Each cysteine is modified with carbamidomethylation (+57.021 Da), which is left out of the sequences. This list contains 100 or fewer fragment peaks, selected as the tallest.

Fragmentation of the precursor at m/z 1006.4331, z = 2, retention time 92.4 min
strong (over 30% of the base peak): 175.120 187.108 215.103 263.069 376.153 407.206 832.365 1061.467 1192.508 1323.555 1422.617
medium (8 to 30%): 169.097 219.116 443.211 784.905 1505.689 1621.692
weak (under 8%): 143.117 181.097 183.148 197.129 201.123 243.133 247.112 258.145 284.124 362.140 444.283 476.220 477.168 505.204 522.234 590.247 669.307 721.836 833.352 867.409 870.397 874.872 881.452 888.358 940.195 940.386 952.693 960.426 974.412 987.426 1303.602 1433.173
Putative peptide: DVLDM(+15.99)VMMTQYFDTMR
Probability: 0.99
Lower-ranked matches: none found
Chemical formula: C85H134N20O28S4
Calculated mass: 2010.8559 Da
Organism: Arabidopsis thaliana
Observed mass: 2010.852 Da
Explained peaks: 175.120 (y_1) | 187.108 (a_2) | 215.103 (b_2) | 219.116 (int. M(+15.99)V-CO) | 247.112 (int. M(+15.99)V) | 263.069 (int. DM(+15.99)) | 362.140 (int. DM(+15.99)V) | 376.153 (int. LDM(+15.99)) | 407.206 (y_3) | 443.211 (b_4) | 505.204 (y_4-NH3) | 522.234 (y_4) | 590.247 (b_5) | 669.307 (y_5) | 832.365 (y_6) | 960.426 (y_7) | 1061.467 (y_8) | 1192.508 (y_9) | 1323.555 (y_10) | 1422.617 (y_11)

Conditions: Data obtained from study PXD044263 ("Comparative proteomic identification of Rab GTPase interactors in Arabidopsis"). Origin (species): Arabidopsis thaliana. For digestion, trypsin was used. The data come from Q Exactive.